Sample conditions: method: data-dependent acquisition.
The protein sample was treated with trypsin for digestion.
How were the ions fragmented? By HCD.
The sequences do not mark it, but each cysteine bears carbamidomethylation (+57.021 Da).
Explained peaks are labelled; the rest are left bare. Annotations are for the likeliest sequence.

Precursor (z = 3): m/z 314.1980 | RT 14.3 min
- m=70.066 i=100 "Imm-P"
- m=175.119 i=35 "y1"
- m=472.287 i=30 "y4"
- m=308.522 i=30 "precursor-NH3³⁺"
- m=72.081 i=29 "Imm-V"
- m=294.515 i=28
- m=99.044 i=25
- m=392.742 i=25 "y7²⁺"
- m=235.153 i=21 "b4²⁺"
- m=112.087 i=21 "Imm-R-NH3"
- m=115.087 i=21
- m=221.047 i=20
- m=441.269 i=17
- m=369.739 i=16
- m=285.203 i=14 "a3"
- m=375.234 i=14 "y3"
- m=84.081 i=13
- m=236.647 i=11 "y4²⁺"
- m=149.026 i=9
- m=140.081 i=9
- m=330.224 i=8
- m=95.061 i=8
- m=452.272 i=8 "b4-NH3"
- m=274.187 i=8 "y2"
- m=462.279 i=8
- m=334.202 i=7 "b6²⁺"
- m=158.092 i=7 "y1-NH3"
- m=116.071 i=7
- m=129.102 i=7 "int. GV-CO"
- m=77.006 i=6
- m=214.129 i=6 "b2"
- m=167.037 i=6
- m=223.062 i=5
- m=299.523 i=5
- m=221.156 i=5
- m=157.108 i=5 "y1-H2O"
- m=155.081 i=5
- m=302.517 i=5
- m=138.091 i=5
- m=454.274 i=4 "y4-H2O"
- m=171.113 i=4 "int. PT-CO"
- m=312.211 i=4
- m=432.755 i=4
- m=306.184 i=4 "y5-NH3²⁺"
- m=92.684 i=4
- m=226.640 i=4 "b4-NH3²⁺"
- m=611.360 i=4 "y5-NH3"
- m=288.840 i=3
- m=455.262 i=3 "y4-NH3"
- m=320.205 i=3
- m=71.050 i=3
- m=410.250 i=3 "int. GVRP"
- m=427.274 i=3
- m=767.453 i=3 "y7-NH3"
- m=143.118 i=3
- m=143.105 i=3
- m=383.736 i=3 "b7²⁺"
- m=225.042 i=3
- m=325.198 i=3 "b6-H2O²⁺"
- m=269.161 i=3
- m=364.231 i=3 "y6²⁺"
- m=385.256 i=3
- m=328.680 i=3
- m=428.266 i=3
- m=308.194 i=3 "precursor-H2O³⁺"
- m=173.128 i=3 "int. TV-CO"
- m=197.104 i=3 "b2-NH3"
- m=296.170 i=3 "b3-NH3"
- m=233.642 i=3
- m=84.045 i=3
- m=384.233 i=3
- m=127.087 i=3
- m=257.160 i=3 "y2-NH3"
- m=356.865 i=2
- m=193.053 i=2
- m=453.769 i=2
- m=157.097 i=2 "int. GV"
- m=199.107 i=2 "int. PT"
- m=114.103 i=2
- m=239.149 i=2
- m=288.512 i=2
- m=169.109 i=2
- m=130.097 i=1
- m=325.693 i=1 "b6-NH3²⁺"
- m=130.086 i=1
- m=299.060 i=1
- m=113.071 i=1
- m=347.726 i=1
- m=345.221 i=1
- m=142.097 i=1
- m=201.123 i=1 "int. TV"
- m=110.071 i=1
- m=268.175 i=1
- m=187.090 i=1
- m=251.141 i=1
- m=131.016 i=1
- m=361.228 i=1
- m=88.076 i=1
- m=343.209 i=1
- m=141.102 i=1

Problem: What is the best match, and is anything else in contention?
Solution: RGVRPTVR
Est. probability: 99%
Runners-up: n/a

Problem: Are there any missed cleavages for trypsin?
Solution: The missed-cleavage count is 1, with no cut after R1.